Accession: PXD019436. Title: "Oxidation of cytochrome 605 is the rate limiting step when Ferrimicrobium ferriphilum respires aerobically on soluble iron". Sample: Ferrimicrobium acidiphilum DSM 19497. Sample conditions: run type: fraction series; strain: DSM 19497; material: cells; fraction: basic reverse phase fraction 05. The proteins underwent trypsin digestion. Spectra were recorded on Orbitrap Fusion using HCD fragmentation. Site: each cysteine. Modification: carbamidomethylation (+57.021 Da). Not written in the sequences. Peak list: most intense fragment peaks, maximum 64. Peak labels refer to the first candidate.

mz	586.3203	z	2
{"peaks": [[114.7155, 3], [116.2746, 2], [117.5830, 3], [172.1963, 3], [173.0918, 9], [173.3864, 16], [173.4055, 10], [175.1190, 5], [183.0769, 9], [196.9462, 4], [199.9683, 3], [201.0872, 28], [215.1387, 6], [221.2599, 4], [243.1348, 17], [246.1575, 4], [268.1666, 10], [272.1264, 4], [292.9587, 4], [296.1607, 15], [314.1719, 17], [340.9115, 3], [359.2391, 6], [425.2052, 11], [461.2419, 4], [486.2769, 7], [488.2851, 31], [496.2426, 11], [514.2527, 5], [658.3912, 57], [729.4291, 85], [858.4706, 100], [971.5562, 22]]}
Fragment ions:
mz,ion
175.1190,y(1)
246.1575,y(2)
359.2391,y(3)
488.2851,y(4)
658.3912,y(6)
729.4291,y(7)
858.4706,y(8)
971.5562,y(9)
486.2769,y(9) 2+
201.0872,b(2)
314.1719,b(3)
514.2527,b(5)
183.0769,b(2)-H2O
296.1607,b(3)-H2O
425.2052,b(4)-H2O
496.2426,b(5)-H2O
173.0918,a(2)
215.1387,internal IE-CO
243.1348,internal IE
272.1264,internal EAA
Peptide candidates:
#1 EAIEAAVELAR (prob. 99%)
Modified residues: none; Chemical formula: C50H86N14O18; Calculated mass: 1170.6245 Da; Share of listed intensity explained: 87%; Bond coverage: 8 of 10; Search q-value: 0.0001; Taxon: Ferrimicrobium acidiphilum; Precursor neutral mass: 1170.626 Da